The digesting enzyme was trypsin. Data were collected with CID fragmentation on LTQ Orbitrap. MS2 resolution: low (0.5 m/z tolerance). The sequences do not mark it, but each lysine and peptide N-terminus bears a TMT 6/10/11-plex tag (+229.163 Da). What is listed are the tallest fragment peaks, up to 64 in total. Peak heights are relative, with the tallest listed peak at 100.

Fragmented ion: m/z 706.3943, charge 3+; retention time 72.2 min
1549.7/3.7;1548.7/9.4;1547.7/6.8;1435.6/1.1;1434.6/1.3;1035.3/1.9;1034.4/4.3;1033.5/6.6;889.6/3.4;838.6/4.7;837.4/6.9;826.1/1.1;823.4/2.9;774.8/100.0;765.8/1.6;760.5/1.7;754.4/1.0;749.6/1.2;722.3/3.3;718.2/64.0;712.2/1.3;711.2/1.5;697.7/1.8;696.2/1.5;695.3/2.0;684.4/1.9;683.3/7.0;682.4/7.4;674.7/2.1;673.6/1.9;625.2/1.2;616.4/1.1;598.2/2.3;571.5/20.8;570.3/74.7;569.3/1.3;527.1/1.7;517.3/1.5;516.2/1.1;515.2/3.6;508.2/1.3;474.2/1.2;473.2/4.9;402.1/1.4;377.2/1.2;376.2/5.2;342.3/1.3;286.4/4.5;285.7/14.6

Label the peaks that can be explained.
m/z 774.8: b12++
m/z 570.3: y3
m/z 718.2: b11++
m/z 571.5: y3 M+1
m/z 285.7: y3++
m/z 682.4: b10++
m/z 837.4: b5
m/z 1547.7: b12
m/z 1033.5: b7
m/z 376.2: y1
m/z 473.2: y2
m/z 1034.4: b7 M+1
m/z 722.3: b4
m/z 823.4: b13++
m/z 1434.6: b11
m/z 508.2: b2
m/z 474.2: y2 M+1
m/z 1435.6: b11 M+1

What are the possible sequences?
FMTLDPVSQDALPPK (99%)

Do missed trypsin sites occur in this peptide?
No, none.

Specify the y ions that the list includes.
y1, y2 and y3.